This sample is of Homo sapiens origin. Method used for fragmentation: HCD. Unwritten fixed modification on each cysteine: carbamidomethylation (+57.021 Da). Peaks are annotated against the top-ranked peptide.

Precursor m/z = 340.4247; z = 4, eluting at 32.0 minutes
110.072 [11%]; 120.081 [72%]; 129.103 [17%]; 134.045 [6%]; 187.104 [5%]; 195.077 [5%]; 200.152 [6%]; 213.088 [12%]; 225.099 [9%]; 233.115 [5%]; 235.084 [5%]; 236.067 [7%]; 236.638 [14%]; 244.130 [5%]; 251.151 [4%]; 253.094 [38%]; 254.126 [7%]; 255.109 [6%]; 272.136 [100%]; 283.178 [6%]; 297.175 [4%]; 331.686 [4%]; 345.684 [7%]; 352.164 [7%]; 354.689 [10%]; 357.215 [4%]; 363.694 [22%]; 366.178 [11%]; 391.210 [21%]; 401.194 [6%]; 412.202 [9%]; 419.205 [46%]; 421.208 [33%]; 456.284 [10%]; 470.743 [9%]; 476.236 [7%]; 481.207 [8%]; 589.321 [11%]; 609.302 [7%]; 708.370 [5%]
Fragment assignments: y1 +D 134.05 | y2 +V 233.12 | y4 +DK 476.24 | y5 +L 589.32 | y6++ +H 363.69 | y7++ +D 421.21 | y8++ +V 470.74 | b2 +RD 272.14 | b3 +F 419.21 | y6-H2O 708.37 | y6-H2O++ 354.69 | y7-H2O++ 412.20 | b2-H2O 254.13 | b2-NH3 255.11 | b3-H2O 401.19 | a3 391.21 | internal DH-CO 225.10 | internal DK 244.13 | internal HL 251.15 | internal DH 253.09 | internal VDH 352.16 | internal LDK 357.22 | internal DHL 366.18 | internal LDKV 456.28 | internal DHLD 481.21 | imm H 110.07 | imm F 120.08
Plausible peptides:
- RDFVDHLDKVD (0.99)
Modified residues: none
Elemental formula: C59H91N17O20
Calculated monoisotopic mass: 1357.6626 Da
Precursor error: +5.2 ppm
Bond coverage: 8 of 10
From protein: Beta-arrestin-2 (ARRB2, P32121)
Residues: 26-36
Taxon: Homo sapiens
Observed mass: 1357.670 Da
Order taken from the database: R1-D2, D8-K9